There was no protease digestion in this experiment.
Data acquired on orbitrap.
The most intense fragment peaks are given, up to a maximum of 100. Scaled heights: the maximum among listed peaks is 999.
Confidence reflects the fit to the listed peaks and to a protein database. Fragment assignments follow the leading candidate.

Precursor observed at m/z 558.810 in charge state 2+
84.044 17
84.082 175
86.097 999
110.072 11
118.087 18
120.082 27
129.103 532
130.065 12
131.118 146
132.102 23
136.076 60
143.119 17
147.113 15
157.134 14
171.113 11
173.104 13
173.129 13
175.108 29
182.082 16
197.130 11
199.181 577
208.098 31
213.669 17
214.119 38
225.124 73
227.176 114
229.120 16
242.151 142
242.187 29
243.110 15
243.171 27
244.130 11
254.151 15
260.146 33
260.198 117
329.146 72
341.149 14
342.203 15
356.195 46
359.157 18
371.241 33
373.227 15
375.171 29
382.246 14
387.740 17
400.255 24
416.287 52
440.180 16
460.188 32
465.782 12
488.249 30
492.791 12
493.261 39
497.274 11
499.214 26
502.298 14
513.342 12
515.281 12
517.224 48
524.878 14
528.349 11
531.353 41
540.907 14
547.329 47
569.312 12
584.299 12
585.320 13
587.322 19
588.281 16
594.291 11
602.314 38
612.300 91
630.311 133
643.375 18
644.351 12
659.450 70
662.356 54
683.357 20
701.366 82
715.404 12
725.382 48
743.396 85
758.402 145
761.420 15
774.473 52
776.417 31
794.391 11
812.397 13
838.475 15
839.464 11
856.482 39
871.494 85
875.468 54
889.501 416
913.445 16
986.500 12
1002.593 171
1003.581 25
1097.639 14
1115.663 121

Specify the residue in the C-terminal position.
It is valine (V).

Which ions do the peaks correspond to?
84.044 is imm. Q-NH3 | 84.082 is imm. K-NH3 | 86.097 is imm. L/I | 118.087 is y(1) | 175.108 is y(2) | 225.124 is b(2)-NH3 | 242.151 is b(2) | 329.146 is int. NVD | 356.195 is b(3) | 373.227 is int. MKI | 375.171 is int. DMK | 416.287 is y(4) | 460.188 is int. NVDM | 493.261 is y(9)-H2O++ | 547.329 is y(5) | 644.351 is y(6)-H2O | 662.356 is y(6) | 761.420 is y(7) | 812.397 is b(7)-NH3 | 875.468 is y(8) | 986.500 is y(9)-NH3

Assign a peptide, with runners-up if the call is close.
{"LQNVDMKIGV": 0.99}
Apparently also in the isolation window: LIDDKGTIKL, 2+, precursor 558.34. Ions: 132.102 is y(1) | 227.176 is b(2) | 260.198 is y(2) | 342.203 is b(3) | 531.353 is y(5) | 659.450 is y(6) | 743.396 is b(7) | 774.473 is y(7) | 856.482 is b(8) | 889.501 is y(8) | 1002.593 is y(9)